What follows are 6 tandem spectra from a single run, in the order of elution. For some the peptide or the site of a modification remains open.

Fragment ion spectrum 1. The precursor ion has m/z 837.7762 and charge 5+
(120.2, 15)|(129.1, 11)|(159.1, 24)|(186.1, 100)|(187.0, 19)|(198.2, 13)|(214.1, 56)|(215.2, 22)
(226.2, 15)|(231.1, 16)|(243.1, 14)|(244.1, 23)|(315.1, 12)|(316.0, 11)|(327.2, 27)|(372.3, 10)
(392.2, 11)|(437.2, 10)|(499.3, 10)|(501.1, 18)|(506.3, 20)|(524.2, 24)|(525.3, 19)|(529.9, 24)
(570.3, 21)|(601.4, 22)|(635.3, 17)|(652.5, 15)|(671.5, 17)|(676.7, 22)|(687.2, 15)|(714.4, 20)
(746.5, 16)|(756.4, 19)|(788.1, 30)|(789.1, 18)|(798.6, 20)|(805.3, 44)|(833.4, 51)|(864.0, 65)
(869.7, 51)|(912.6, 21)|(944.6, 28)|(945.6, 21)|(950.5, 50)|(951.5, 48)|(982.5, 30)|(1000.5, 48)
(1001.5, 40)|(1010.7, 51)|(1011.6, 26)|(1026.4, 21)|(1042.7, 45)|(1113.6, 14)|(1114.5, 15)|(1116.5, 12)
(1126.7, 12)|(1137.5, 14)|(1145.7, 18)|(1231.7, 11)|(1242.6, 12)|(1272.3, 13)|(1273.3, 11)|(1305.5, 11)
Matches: not identified

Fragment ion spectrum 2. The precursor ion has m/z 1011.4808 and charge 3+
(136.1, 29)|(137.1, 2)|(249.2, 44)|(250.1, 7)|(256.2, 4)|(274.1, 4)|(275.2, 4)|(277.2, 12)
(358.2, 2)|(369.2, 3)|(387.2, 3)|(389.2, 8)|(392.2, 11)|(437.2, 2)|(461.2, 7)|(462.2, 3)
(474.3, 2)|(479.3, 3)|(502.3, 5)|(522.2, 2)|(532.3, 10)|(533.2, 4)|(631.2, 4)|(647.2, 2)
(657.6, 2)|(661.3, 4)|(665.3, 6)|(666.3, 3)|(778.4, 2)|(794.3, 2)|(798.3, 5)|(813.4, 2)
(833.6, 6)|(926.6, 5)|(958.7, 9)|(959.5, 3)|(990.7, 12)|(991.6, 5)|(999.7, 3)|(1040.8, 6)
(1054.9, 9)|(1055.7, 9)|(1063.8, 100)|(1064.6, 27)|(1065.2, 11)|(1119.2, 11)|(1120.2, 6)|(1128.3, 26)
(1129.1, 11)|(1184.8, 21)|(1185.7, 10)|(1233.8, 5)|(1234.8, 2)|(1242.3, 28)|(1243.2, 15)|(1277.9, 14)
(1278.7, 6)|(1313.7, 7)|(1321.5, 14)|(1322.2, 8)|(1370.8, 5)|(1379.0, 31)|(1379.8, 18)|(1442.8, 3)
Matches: {"YIDSADLEPITS(+27.99)QEEPVRYHEAWQK": "50%", "YIDSADLEPIT(+27.99)SQEEPVRYHEAWQK": "35%"}
Same sequence; the site is what is uncertain.
Peak annotations (first sequence): 136.1 [imm Y] | 249.2 [a2] | 277.2 [b2] | 392.2 [b3] | 479.3 [b4] | 522.2 [a5] | 532.3 [y4] | 533.2 [y4 isotope] | 647.2 [b6-H2O] | 657.6 [y10 2+] | 661.3 [y5] | 665.3 [b6] | 666.3 [b6 isotope] | 778.4 [b7] | 798.3 [y6] | 958.7 [y15 2+ or b17 2+] | 1054.9 [y17-H2O 2+ or y17-NH3 2+] | 1063.8 [y17 2+] | 1119.2 [y18-H2O 2+] | 1128.3 [y18 2+] | 1184.8 [y19 2+] | 1242.3 [y20 2+ or b21-H2O 2+] | 1277.9 [y21 2+ or b22-H2O 2+] | 1313.7 [y10] | 1321.5 [y22 2+] | 1379.0 [y23 2+] | 1442.8 [y11]

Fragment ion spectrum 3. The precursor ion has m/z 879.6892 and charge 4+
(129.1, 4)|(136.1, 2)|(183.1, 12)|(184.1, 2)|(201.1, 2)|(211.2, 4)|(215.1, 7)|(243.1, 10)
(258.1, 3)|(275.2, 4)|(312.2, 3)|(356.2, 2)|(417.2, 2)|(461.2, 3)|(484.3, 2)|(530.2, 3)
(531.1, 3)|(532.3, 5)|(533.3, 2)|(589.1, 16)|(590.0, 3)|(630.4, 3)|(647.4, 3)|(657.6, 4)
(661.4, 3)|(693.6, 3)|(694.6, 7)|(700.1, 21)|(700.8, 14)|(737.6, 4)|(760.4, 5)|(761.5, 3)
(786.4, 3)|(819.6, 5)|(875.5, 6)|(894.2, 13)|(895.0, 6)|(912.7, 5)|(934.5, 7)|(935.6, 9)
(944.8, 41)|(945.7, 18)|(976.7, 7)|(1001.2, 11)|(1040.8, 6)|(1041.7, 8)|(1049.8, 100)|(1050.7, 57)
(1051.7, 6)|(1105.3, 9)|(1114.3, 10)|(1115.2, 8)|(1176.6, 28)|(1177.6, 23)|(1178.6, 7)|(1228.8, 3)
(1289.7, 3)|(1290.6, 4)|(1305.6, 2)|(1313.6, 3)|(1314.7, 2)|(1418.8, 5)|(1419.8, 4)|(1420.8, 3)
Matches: {"LEIKYIDS(+27.99)ADLEPITSQEEPVRYHEAWQK": "85%"}
Molecular formula: C158H239N39O52
Calculated mass: 3514.7256 Da
Order not shown by the fragments: L1-E2, S8-D10, S16-Q17, P20-H24, Q28-K29
Peak annotations: 129.1 [y1-H2O] | 136.1 [imm Y] | 215.1 [a2] | 243.1 [b2] | 275.2 [y2] | 356.2 [b3] | 461.2 [y3] | 484.3 [b4] | 532.3 [y4] | 533.3 [y4 isotope] | 589.1 [b10 2+] | 647.4 [b5] | 657.6 [y10 2+] | 661.4 [y5] | 700.1 [y17 3+] | 760.4 [b6] | 761.5 [b6 isotope] | 786.4 [y12 2+] | 875.5 [b7] | 894.2 [y14 2+] | 935.6 [y15-H2O 2+] | 944.8 [y15 2+] | 1001.2 [y16 2+] | 1049.8 [y17 2+] | 1105.3 [y18-H2O 2+] | 1114.3 [y18 2+] | 1176.6 [b10] | 1177.6 [b10 isotope] | 1289.7 [b11] | 1313.6 [y10] | 1314.7 [y10 isotope] | 1418.8 [b12] | 1419.8 [b12 isotope]

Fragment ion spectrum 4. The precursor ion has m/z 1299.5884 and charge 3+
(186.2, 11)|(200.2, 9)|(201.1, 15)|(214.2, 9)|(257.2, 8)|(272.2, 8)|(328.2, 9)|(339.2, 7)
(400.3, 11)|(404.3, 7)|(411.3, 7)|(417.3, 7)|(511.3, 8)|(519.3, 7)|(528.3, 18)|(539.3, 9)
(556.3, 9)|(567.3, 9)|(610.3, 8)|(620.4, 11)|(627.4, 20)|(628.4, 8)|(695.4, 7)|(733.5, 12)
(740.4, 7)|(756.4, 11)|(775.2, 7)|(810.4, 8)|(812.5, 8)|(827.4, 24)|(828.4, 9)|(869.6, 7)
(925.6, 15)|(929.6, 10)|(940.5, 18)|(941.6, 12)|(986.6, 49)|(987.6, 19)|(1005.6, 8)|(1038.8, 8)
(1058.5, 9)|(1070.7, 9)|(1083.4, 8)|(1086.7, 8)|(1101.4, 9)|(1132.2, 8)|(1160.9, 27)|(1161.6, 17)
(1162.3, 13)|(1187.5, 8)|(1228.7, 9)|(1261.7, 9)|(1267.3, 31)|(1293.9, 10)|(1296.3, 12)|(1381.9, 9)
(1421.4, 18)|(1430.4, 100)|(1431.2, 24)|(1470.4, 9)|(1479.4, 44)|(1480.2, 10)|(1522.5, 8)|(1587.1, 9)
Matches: {"AEAQQVEALPGPSLDQWHRS(+79.97)AGEEEDGPVLTDEQK": "75%", "AEAQQVEALPGPS(+79.97)LDQWHRSAGEEEDGPVLTDEQK": "10%"}
Same sequence; the site is what is uncertain.
Peak annotations (first sequence): 201.1 [b2] | 257.2 [y2-H2O] | 272.2 [b3] | 400.3 [b4] | 404.3 [y3] | 511.3 [b5-NH3] | 519.3 [y4] | 528.3 [b5] | 610.3 [b6-NH3] | 620.4 [y5] | 627.4 [b6] | 628.4 [b6 isotope] | 733.5 [y6] | 756.4 [b7] | 810.4 [b8-NH3] | 827.4 [b8] | 828.4 [b8 isotope] | 929.6 [y8] | 940.5 [b9] | 941.6 [b9 isotope] | 986.6 [y9] | 987.6 [y9 isotope] | 1083.4 [y19-H3PO4 2+] | 1261.7 [b13-NH3] | 1267.3 [precursor-H3PO4 3+] | 1293.9 [precursor-H2O 3+] | 1381.9 [y25-H3PO4 2+] | 1430.4 [y26-H3PO4 2+ or y25 2+] | 1470.4 [y26-H2O 2+] | 1479.4 [y26 2+] | 1522.5 [y28-H3PO4 2+] | 1587.1 [y29-H3PO4 2+]

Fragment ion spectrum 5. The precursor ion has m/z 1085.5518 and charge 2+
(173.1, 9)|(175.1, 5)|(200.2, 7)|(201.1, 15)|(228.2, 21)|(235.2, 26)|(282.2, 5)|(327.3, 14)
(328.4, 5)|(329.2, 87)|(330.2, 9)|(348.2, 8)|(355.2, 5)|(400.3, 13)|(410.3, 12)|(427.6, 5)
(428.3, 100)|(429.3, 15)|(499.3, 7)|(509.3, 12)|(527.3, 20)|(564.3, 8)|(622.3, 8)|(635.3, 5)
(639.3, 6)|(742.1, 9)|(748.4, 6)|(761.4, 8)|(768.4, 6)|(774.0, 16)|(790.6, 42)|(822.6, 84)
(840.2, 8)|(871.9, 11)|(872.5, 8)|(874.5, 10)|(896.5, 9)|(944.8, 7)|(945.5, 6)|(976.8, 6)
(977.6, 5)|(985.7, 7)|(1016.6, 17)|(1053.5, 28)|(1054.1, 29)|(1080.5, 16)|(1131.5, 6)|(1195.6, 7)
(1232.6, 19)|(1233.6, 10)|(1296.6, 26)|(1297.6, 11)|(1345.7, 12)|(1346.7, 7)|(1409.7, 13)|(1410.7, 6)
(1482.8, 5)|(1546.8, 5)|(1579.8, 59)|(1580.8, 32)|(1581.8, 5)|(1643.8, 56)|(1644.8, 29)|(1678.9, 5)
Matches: {"TVQVVPHITDAIQEW(+31.99)VM(+15.99)R": "85%"}
Molecular formula: C95H152N26O30S
Calculated mass: 2169.0888 Da
Order not shown by the fragments: T1-V2, A11-I12, W15-M17
Peak annotations: 173.1 [a2] | 175.1 [y1] | 201.1 [b2] | 329.2 [b3] | 400.3 [a4] | 410.3 [b4-H2O] | 428.3 [b4] | 429.3 [b4 isotope] | 499.3 [a5] | 509.3 [b5-H2O] | 527.3 [b5] | 622.3 [y4-NH3] | 639.3 [y4] | 761.4 [b7] | 768.4 [y5] | 774.0 [y12 2+] | 822.6 [y13 2+] | 871.9 [y14 2+] | 874.5 [b8] | 896.5 [y6] | 985.7 [y16 2+] | 1080.5 [y8] | 1195.6 [y9] | 1296.6 [y10] | 1297.6 [y10 isotope] | 1409.7 [y11] | 1410.7 [y11 isotope] | 1546.8 [y12] | 1643.8 [y13] | 1644.8 [y13 isotope]

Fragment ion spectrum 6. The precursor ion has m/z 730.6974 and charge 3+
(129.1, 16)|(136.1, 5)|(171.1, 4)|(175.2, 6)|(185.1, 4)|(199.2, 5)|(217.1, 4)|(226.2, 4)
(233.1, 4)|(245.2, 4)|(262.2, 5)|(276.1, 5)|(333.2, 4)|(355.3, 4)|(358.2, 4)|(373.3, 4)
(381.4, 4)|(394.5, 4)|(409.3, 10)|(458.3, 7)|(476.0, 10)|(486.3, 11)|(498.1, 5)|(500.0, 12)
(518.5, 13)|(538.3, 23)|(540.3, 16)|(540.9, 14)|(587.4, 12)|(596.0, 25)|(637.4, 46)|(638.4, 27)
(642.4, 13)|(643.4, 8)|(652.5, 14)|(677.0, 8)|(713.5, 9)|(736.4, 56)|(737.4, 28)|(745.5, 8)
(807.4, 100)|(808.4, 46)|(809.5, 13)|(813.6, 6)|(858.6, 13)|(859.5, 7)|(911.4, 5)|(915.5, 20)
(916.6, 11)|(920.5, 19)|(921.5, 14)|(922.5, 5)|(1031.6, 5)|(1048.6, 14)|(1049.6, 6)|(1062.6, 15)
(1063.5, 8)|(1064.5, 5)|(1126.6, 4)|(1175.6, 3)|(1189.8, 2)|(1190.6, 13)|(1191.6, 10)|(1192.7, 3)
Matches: none found

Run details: The origin of the sample is Homo sapiens. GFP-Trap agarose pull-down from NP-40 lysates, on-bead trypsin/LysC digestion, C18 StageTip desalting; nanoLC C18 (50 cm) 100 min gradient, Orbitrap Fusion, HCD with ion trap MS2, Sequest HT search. The digesting enzyme was trypsin. Instrument: Orbitrap Fusion; fragmentation: HCD. The fragment scans are low resolution (about ±0.5 m/z).